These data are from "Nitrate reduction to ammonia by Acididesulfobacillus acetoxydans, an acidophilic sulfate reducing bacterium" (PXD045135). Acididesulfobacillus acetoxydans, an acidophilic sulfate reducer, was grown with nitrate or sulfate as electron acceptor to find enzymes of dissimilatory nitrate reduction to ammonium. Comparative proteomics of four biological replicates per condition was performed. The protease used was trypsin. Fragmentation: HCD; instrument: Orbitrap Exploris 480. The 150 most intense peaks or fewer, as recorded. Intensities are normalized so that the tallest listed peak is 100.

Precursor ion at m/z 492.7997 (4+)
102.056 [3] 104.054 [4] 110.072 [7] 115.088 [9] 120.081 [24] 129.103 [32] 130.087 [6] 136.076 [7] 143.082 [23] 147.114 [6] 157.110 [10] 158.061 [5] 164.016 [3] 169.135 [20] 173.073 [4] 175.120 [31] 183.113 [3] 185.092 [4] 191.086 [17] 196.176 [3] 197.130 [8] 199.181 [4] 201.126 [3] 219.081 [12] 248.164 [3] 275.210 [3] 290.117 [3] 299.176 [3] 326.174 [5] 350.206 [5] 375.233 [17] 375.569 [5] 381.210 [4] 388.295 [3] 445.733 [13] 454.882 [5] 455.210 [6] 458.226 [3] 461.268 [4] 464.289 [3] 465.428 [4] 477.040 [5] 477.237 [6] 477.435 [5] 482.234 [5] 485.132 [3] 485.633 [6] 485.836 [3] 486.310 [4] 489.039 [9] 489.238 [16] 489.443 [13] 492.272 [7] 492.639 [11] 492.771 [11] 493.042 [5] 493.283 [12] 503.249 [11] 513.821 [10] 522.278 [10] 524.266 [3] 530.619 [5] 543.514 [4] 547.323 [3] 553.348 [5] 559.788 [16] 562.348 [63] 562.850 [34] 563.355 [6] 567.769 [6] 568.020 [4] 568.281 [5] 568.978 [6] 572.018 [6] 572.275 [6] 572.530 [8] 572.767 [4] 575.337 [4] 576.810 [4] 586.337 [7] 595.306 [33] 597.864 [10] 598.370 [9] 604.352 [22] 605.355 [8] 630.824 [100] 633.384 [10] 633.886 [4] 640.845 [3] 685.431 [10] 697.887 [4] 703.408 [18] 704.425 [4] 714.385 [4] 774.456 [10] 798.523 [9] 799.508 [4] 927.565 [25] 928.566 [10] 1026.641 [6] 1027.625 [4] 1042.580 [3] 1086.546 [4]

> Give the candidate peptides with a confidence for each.
KIGTFGVAAPVEIARPITK
Estimated confidence: 99%
Runners-up: none

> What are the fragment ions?
562.348: y10^2+ | 562.850: y10^2+ iso1 | 129.103: y1-H2O | 927.565: y8 | 120.081: imm(F) | 604.352: b6 | 703.408: b7 | 375.233: y10^3+ | 633.384: y12^2+ | 685.431: y6 | 513.821: y9^2+ | 774.456: b8 | 928.566: y8 iso1 | 597.864: y11^2+ | 798.523: y7 | 598.370: y11^2+ iso1 | 605.355: b6 iso1 | 586.337: b6-H2O | 1026.641: y9 | 130.087: y1-NH3 | 147.114: y1 | 563.355: y10^2+ iso2 | 326.174: int(PVE) | 375.569: y10^3+ iso1 | 553.348: y10-H2O^2+ | 633.886: y12^2+ iso1 | 464.289: y8^2+ | 547.323: b5 | 102.056: imm(E) | 248.164: y2

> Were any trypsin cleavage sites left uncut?
Number missed: 1, directly after K1.

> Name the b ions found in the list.
b5, b6, b7 and b8.